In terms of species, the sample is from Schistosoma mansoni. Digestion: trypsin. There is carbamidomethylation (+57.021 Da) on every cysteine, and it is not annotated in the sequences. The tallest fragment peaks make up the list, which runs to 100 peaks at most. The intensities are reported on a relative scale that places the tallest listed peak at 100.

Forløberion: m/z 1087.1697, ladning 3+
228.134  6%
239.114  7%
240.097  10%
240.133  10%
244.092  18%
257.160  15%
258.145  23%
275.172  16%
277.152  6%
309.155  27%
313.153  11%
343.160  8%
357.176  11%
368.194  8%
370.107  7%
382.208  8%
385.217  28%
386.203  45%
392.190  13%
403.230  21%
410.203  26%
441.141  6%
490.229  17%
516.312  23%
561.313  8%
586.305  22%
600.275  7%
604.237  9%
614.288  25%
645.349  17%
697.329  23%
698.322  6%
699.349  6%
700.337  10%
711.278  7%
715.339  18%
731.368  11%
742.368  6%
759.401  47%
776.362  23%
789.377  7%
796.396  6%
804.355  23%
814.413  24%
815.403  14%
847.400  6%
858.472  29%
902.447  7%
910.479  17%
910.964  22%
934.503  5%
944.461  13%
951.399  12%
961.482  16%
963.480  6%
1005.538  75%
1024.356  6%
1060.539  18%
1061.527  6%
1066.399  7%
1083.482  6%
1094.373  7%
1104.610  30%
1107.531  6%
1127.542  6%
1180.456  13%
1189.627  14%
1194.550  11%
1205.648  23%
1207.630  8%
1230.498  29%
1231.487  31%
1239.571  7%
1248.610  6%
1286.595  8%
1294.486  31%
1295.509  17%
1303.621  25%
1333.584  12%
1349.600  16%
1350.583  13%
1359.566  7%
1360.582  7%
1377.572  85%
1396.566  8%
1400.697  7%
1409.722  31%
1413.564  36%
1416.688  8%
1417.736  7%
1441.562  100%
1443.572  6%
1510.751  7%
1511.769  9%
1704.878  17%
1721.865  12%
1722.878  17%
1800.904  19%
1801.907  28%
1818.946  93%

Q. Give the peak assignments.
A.
y2 275.172
y3 403.230
y4 516.312
y5 645.349
y6 759.401
y7 858.472
y8 1005.538
y9 1104.610
y10 1205.648
y12 1409.722
y15 1721.865
y16 1818.946
b7 804.355
b8 951.399
b9 1066.399
b10 1180.456
b11 1294.486
b12 1441.562
y2-H2O 257.160
y2-NH3 258.145
y3-H2O 385.217
y3-NH3 386.203
y6-NH3 742.368
y15-NH3 1704.878
y16-H2O 1800.904
y16-NH3 1801.907
b11-CH4SO 1230.498
b12-CH4SO 1377.572
a7 776.362
a12 1413.564
int(NE) 244.092
int(PPN) 309.155
int(PNT) 313.153
int(VNE) 343.160
int(NEI) 357.176
int(PPNT) 410.203
int(FVNE) 490.229
int(PPNTGF) 614.288
y15 iso1 1722.878

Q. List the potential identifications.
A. SITSDYHM[Oxidation]DNNFPPNTGFTVFVNEIQQK
Posterior probability: 99%
Also possible: none

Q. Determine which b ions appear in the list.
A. b7, b8, b9, b10, b11 and b12.